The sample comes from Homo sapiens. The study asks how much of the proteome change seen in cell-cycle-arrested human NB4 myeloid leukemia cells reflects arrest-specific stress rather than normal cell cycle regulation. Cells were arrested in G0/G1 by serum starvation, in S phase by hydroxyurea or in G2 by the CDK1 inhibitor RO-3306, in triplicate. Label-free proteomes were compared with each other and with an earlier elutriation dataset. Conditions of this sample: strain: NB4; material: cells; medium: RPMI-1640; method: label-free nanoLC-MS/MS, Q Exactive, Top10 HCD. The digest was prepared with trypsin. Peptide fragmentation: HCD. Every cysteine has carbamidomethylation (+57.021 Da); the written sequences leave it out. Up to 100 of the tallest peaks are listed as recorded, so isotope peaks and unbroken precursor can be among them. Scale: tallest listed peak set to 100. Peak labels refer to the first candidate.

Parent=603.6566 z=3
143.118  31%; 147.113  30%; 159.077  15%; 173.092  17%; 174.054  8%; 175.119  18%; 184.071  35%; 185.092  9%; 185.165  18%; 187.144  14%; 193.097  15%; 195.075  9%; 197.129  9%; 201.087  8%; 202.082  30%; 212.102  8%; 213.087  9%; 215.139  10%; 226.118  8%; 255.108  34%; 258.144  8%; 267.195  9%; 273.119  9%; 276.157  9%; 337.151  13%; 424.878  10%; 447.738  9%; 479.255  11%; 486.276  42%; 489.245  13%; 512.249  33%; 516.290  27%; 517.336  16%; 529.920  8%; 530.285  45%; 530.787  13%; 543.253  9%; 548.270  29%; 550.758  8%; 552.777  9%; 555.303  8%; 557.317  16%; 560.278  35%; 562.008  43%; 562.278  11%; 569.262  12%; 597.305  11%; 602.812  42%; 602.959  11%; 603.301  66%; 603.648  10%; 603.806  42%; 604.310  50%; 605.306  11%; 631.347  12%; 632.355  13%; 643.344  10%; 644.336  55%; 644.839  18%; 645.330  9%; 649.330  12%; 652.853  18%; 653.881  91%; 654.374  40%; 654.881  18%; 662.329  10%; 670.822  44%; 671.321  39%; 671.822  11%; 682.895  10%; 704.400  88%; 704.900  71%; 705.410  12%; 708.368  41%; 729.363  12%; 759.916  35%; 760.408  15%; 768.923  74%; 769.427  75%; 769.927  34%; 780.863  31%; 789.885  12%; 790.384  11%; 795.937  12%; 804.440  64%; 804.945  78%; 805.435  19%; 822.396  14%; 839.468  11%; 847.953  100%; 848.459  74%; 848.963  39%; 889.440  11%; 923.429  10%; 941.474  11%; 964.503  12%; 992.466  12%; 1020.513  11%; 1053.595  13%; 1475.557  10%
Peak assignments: 147.113 y1, 276.157 y2, 517.336 y4, 632.355 y5, 1053.595 y9, 653.881 y11++, 704.400 y12++, 768.923 y13++, 804.440 y14++, 847.953 y15++, 202.082 b2, 273.119 b3, 258.144 y2-H2O, 759.916 y13-H2O++, 760.408 y13-NH3++, 795.937 y14-NH3++, 184.071 b2-H2O, 255.108 b3-H2O, 704.900 y12++ M+1, 769.427 y13++ M+1, 769.927 y13++ M+2, 804.945 y14++ M+1, 848.459 y15++ M+1, 848.963 y15++ M+2
Candidates: {"[Carbamyl]-ASAETPRPQPVDKLEK": 0.99}
Elemental formula: C77H129N23O27
Protein match: RING finger protein 214 (RNF214, Q8ND24)
Residues: 542-557
Protein's organism: Homo sapiens